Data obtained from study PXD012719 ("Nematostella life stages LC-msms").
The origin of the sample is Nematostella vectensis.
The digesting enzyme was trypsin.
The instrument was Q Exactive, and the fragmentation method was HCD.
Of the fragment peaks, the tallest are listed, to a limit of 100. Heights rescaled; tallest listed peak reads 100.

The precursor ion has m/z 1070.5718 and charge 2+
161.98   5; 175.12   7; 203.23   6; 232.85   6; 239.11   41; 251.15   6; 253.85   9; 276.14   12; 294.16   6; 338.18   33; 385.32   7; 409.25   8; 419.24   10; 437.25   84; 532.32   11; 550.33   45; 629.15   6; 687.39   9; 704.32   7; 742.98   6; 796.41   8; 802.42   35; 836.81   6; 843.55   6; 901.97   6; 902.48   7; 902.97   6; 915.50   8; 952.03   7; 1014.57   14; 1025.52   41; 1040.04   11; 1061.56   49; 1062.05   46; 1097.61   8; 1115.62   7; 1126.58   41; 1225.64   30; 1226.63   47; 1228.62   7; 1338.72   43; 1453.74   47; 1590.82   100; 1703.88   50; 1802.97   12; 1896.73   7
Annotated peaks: [(175.12, "y1 +R"), (1025.52, "y8"), (1126.58, "y9 +T"), (1225.64, "y10 +V"), (1338.72, "y11 +L"), (1453.74, "y12 +D"), (1590.82, "y13 +H"), (1802.97, "y15 +VL"), (901.97, "y15++"), (239.11, "b2 +HT"), (338.18, "b3 +V"), (437.25, "b4 +V"), (550.33, "b5 +L"), (687.39, "b6 +H"), (802.42, "b7 +D"), (915.50, "b8 +L"), (1014.57, "b9 +V"), (1115.62, "b10 +T"), (1703.88, "b15"), (419.24, "b4-H2O"), (532.32, "b5-H2O"), (1097.61, "b10-H2O"), (409.25, "a4"), (1061.56, "prec-H2O++"), (1062.05, "prec-NH3++"), (251.15, "internal LH")]
Matches:
- HTVVLHDLVTPIFAC[Carbamidomethyl]YVR (high)
Elemental formula: C99H154N26O25S; Calculated monoisotopic mass: 2139.1299 Da; Share of listed intensity explained: 81%; Backbone bonds with an ion: 11 of 17; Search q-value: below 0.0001; Species: Nematostella vectensis; Observed mass: 2139.129 Da